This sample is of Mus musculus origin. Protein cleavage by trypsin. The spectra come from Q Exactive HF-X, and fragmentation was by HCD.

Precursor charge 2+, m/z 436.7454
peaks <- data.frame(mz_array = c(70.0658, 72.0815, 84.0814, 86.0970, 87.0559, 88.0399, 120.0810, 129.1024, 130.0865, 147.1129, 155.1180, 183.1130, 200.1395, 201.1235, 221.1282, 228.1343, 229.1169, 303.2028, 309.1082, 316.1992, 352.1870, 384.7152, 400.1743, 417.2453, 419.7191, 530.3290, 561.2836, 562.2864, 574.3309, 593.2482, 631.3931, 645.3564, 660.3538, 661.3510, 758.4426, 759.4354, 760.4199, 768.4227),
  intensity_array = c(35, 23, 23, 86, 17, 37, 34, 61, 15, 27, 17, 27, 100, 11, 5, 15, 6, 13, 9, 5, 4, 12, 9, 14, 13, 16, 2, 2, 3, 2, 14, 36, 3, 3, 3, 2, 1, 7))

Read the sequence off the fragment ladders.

Converting the precursor at m/z 436.7454 (2+) to neutral mass gives 871.476 Da.

Stepping through the y ions from the C-terminus, beginning from water plus a proton (19.018):
y1 147.1129: +128.0951 = K
y? 303.2028: +156.0899 = a gap that may be R, or G + V (this step gives no order)
y? 417.2453: +114.0425 = N
y? 530.3290: +113.0837 = L/I
y? 645.3564: +115.0274 = D
y? 758.4426: +113.0862 = L/I
Taking the last y ion from MH+ leaves 114.04 = N

Result: NLDLN<gap 156.0899>K, incomplete where a mass is shown. Read L as L or I.

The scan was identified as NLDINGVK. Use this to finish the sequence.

The gap of 156.0899 is GV, calculated 156.090.
Total: 871.476 Da calculated, 871.476 Da from the precursor.

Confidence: 99%
Assigned peaks: 200.1395 [a2], 86.0970 [imm(L/I)], 129.1024 [y1-H2O], 88.0399 [imm(D)], 645.3564 [y6], 147.1129 [y1], 72.0815 [imm(V)], 84.0814 [imm(K-NH3)], 87.0559 [a1], 530.3290 [y5], 228.1343 [b2], 130.0865 [y1-NH3], 417.2453 [y4], 303.2028 [y3], 201.1235 [internal LD-CO], 229.1169 [internal LD], 758.4426 [y7]